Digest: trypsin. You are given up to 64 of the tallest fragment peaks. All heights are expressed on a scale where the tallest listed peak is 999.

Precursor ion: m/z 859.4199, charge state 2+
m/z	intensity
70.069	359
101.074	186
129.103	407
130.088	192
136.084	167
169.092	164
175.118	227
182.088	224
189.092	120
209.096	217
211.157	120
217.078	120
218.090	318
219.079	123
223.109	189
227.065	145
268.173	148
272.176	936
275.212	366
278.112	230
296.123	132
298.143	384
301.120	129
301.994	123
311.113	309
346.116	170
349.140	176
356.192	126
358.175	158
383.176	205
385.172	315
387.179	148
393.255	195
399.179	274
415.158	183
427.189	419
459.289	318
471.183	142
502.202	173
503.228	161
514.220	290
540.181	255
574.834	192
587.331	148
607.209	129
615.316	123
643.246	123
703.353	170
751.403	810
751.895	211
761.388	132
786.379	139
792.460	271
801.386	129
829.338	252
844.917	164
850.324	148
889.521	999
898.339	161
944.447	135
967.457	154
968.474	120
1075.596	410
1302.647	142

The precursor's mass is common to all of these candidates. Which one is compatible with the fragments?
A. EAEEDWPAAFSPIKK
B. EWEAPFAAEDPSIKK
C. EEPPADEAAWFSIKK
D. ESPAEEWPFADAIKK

Result: D, ESPAEEWPFADAIKK.

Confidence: firm
Labelled peaks: y8 (889.521) | y13(2+) (751.403) | int(PAEE) (427.189) | y9 (1075.596) | y1-H2O (129.103) | int(PAE) (298.143) | y2 (275.212) | b4 (385.172) | b5 (514.220) | y7 (792.460) | b7 (829.338) | y13(2+) 13C (751.895) | y1-NH3 (130.088) | b14(2+) (786.379) | b3-H2O (296.123) | int(PFADAI) (615.316) | b6 (643.246) | a2 (189.092) | b2 (217.078)